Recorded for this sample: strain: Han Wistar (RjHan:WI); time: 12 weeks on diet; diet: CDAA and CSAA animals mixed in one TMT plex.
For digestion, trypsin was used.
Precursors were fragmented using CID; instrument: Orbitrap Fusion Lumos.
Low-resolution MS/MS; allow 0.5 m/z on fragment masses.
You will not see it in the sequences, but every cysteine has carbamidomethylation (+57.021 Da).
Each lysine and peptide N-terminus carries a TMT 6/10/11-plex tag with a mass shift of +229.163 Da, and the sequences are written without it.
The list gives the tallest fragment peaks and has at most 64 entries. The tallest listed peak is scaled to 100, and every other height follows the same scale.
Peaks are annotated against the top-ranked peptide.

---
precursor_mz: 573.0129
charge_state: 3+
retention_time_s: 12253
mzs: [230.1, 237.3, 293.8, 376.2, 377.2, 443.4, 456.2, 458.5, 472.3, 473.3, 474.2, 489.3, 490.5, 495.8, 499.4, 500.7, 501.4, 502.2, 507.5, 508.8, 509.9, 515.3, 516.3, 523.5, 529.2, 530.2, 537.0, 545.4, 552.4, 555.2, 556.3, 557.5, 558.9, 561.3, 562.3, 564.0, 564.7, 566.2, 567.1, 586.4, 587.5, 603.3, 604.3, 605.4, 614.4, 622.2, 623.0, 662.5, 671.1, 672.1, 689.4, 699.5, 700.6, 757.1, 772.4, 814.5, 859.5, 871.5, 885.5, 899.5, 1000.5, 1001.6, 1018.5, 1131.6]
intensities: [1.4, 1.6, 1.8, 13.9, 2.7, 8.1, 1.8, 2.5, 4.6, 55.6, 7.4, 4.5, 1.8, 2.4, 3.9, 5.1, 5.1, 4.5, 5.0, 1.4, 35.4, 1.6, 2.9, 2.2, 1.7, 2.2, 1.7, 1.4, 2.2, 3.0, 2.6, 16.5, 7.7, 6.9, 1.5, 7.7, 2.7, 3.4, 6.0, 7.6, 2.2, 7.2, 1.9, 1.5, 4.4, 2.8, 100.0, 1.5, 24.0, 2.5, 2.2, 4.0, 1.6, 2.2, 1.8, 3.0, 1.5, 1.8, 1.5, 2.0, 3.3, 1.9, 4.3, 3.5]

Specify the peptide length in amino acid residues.
Residues: 11.

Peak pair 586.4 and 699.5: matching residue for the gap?
Subtraction gives 113.1, which matches the residue mass of leucine or isoleucine (L/I) (113.1).

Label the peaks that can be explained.
m/z 623.0: b9++
m/z 473.3: y2+
m/z 509.9: b7++
m/z 671.1: b10++
m/z 557.5: b8-H2O++ or y8-NH3++
m/z 376.2: y1+
m/z 443.4: y6-H2O++
m/z 586.4: y3+
m/z 474.2: y2+ 13C
m/z 500.7: b7-H2O++
m/z 1018.5: b7+
m/z 699.5: y4+
m/z 1131.6: b8+
m/z 1000.5: b7-H2O+
m/z 814.5: b5+
m/z 516.3: y7++
m/z 377.2: y1+ 13C
m/z 587.5: y3+ 13C
m/z 1001.6: b7-H2O+ 13C
m/z 700.6: y4+ 13C

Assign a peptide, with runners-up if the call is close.
1) DIEVQGFLIPK (confidence 99%)

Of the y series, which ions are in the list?
y1, y2, y3, y4 and y7.

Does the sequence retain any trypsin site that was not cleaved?
None present.

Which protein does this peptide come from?
Cytochrome P450 2D3 (Cyp2d3, P12938), residues 384 to 394 (other genes whose proteins hold it: 1).